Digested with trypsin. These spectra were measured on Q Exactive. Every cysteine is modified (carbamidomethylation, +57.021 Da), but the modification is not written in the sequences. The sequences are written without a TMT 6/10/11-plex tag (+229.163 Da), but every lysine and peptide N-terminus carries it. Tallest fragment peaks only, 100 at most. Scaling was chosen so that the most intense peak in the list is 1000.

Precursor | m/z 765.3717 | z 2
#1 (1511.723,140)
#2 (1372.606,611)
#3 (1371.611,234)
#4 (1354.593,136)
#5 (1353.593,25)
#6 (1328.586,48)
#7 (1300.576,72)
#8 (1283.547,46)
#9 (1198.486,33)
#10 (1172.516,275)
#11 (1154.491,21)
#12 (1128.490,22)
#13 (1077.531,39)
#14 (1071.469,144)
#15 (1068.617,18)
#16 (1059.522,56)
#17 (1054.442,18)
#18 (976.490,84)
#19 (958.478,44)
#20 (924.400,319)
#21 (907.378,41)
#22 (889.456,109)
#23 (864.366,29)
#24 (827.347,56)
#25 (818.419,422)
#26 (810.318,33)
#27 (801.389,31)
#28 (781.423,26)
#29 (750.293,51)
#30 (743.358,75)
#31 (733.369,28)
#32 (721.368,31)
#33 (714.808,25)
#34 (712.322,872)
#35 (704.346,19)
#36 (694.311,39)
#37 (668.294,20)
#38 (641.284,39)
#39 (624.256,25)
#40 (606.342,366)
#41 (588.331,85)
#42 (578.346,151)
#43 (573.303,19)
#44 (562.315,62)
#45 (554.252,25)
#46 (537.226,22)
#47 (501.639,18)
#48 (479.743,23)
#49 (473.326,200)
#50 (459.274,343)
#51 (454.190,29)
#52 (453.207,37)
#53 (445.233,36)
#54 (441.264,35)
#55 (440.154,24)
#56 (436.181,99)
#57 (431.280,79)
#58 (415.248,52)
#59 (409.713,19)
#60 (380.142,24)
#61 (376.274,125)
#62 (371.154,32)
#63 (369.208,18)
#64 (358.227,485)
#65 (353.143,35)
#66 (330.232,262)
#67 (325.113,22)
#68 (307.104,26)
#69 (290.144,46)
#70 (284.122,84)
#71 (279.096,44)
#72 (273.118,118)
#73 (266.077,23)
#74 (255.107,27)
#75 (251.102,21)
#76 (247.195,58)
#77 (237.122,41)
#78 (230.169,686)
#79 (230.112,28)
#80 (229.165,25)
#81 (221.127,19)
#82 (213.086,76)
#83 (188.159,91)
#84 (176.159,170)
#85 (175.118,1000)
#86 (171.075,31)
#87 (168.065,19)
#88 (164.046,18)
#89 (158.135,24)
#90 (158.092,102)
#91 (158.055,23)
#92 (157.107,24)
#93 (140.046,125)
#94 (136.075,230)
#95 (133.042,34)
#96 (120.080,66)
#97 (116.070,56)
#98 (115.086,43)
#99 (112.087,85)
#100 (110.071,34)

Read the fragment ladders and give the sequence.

Neutral mass 1528.729 Da (precursor m/z 765.3717, 2+).

The y ladder begins at 19.018 (water plus a proton) and is read from the C-terminus:
y1 175.118: +156.100 = R
y2 290.144: +115.026 = D
y3 453.207: +163.063 = Y
y4 554.252: +101.045 = T
y5 641.284: +87.032 = S
y6 712.322: +71.038 = A
y7 827.347: +115.025 = D
y8 924.400: +97.053 = P
y9 1071.469: +147.069 = F
y10 1172.516: +101.047 = T
The last y ion falls 357.22 short of MH+, which corresponds to Q with the terminal +229.16

We read the b series from the N-terminus, starting from a proton (1.007):
b1 358.227: +357.220 = Q with the terminal +229.16
b2 459.274: +101.047 = T
b3 606.342: +147.068 = F
b5 818.419: +212.077 = possibly D + P (order not shown)
b6 889.456: +71.037 = A
b7 976.490: +87.034 = S
b8 1077.531: +101.041 = T
Interval from the last b ion to the full peptide (MH+ less H2O): 434.19 = a gap (residues unknown)

The spectrum matches QTFPDASTYDR, whose calculated mass is 1528.736 Da.

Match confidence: 0.99
Peaks accounted for:
imm R-NH3: 112.087
imm F: 120.080
imm Y: 136.075
y1-H2O: 157.107
y1-NH3: 158.092
y1: 175.118
internal PD: 213.086
tag ion: 230.169
internal YD-CO: 251.102
y2-NH3: 273.118
internal YD: 279.096
internal PDA: 284.122
y2: 290.144
a1: 330.232
b1: 358.227
internal PDAS: 371.154
internal TYD: 380.142
a2: 431.280
y3-NH3: 436.181
b2-H2O: 441.264
y3: 453.207
y8-NH3²⁺: 454.190
b2: 459.274
y4-NH3: 537.226
y4: 554.252
a3: 578.346
b3-H2O: 588.331
b3: 606.342
y5-NH3: 624.256
y5: 641.284
y6-H2O: 694.311
y6: 712.322
b5-NH3: 801.389
y7-NH3: 810.318
b5: 818.419
y7: 827.347
b6: 889.456
y8-NH3: 907.378
y8: 924.400
b7-H2O: 958.478
b7: 976.490
y9-NH3: 1054.442
b8-H2O: 1059.522
y9: 1071.469
b8: 1077.531
y10: 1172.516